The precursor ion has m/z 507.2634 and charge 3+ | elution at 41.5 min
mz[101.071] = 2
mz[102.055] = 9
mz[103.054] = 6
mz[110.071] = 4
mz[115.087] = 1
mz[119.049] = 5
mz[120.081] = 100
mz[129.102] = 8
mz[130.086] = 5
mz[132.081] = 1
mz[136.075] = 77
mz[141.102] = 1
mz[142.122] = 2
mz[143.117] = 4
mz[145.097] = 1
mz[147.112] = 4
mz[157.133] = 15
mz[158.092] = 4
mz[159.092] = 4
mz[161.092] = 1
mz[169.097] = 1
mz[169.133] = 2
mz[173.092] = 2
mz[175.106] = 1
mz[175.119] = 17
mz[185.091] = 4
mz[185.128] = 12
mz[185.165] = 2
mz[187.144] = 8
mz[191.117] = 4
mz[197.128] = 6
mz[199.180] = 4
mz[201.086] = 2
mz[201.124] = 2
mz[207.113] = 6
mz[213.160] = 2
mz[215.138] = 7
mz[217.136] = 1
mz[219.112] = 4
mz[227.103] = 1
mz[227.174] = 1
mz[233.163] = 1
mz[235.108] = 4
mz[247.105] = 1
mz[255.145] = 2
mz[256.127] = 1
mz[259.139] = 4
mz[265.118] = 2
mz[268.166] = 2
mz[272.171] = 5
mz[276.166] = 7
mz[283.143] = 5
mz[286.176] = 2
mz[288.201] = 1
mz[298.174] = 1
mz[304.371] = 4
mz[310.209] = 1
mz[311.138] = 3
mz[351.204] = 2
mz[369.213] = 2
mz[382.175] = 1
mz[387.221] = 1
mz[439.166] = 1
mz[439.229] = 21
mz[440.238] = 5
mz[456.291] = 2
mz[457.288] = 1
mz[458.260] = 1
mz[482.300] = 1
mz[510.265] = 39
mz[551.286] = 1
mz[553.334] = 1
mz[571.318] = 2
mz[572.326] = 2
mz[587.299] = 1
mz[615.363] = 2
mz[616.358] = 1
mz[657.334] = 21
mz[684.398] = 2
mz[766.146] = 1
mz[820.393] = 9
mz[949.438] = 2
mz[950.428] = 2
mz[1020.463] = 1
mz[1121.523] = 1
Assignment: LALTTAEYFAYTR - very strong, 98%
Modified residues: none; Molecular formula: C71H106N16O21; Theoretical neutral mass: 1518.7718 Da; Error: -2.3 ppm; Explained intensity: 78%; Bonds covered: 9 of 12
Ions assigned:
- 175.119: y1
- 276.166: y2
- 439.229: y3
- 510.265: y4
- 657.334: y5
- 820.393: y6
- 949.438: y7
- 1121.523: y9
- 185.128: b2
- 158.092: y1-NH3
- 259.139: y2-NH3
- 482.300: b5-H2O
- 553.334: b6-H2O
- 157.133: a2
- 145.097: internal TA-CO
- 173.092: internal TA
- 187.144: internal LT-CO
- 191.117: internal FA-CO
- 197.128: internal LT-H2O
- 201.086: internal AE
- 207.113: internal AY-CO
- 215.138: internal LT
- 219.112: internal FA
- 235.108: internal AY
- 247.105: internal YT-H2O
- 265.118: internal YT
- 268.166: internal ALT-H2O
- 283.143: internal YF-CO
- 286.176: internal ALT
- 311.138: internal YF
- 382.175: internal YFA
- 387.221: internal ALTT
- 102.055: imm(E)
- 120.081: imm(F)
- 136.075: imm(Y)

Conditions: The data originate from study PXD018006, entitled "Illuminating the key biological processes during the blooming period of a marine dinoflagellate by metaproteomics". Source species: Prorocentrum donghaiense. Proteolysis was carried out with trypsin. Data were collected with HCD fragmentation on Q Exactive HF.